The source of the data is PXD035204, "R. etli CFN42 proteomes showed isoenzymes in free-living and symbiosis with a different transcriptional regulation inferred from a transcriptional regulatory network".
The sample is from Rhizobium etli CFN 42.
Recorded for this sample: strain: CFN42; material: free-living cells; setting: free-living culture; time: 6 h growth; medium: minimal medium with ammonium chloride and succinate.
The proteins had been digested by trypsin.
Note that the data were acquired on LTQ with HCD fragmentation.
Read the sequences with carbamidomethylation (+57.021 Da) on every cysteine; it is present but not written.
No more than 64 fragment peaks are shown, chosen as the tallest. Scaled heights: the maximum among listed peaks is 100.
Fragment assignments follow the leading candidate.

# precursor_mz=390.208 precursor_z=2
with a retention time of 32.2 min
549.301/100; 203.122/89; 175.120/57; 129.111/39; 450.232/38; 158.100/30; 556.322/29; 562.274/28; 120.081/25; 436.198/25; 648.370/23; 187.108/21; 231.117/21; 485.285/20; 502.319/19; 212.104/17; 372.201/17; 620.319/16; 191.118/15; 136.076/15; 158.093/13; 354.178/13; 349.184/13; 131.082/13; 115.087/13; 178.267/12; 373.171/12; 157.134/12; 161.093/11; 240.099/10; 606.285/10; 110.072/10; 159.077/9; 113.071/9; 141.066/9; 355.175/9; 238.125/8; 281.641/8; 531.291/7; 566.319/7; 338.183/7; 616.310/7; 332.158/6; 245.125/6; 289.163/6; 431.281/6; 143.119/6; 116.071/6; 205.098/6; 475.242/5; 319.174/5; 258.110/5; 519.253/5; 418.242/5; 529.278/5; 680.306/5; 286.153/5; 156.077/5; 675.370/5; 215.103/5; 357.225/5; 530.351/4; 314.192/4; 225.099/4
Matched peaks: 175.12 (y1), 349.18 (y3), 450.23 (y4), 549.30 (y5), 648.37 (y6), 231.12 (b2), 158.09 (y1-NH3), 245.13 (y2-NH3), 332.16 (y3-NH3), 531.29 (y5-H2O), 203.12 (a2)
Peptide candidates:
1) MVVTSSR - firm
Modified residues: none; Formula: C31H58N10O11S; Theoretical neutral mass: 778.4007 Da; Matched intensity: 38%; Cleavages seen: 5 of 6; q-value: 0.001; Protein match: Oxygen-dependent coproporphyrinogen-III oxidase (hemF, Q2K5S3); Organism: Rhizobium etli; Neutral mass: 778.401 Da; Order not fixed by the main ion series: none